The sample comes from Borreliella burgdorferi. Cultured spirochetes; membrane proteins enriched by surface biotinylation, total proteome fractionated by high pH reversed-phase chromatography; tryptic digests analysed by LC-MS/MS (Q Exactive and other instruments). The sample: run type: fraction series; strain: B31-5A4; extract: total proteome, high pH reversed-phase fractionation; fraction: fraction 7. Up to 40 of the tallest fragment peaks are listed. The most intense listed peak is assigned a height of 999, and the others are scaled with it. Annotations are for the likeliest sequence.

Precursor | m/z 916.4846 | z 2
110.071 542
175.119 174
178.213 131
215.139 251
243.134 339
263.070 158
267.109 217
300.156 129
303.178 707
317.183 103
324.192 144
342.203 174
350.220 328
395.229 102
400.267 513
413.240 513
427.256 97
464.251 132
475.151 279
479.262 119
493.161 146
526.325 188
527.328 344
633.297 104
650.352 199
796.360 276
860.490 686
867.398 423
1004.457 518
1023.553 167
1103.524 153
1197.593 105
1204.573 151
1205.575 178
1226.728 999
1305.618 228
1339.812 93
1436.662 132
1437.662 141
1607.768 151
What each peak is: nothing assigned
Putative peptide: unknown
Neutral mass: 1830.955 Da